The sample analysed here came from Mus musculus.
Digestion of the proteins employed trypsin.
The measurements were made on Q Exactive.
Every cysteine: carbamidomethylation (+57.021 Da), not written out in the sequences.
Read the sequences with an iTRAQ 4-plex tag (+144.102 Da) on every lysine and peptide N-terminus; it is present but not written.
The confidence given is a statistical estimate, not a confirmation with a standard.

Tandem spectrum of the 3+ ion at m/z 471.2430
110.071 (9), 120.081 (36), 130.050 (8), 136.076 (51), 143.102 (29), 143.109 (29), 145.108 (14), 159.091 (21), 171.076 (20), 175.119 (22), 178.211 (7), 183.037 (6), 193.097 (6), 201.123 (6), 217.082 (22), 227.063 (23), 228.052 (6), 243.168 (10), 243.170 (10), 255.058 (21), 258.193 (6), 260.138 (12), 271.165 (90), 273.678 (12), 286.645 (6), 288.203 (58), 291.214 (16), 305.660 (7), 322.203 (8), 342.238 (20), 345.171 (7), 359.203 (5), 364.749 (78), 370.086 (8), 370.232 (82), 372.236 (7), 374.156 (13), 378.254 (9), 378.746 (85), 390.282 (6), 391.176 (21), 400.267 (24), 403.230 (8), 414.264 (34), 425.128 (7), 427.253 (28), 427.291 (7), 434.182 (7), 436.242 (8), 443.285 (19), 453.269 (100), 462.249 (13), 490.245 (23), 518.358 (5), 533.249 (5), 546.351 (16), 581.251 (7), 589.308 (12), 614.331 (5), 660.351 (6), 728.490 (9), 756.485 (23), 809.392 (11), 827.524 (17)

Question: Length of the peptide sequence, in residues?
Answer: 10 residues long.

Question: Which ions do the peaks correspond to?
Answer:
ion	m/z
y1	175.119
y2	288.203
y3	403.230
y4	589.308
y6	809.392
b3	490.245
b5	660.351
y4-NH3²⁺	286.645
a3	462.249
immonium Y	136.076
immonium W	159.091
tag ion	145.108

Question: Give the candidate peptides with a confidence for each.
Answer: PM(ox)TLGYWDIR
Chance of being right: 0.99

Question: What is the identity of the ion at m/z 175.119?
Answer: The peak at m/z 175.119 comes from y1, that is, the last residue (R), charge 1+.

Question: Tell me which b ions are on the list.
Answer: b3 and b5.

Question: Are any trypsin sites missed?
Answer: There are none.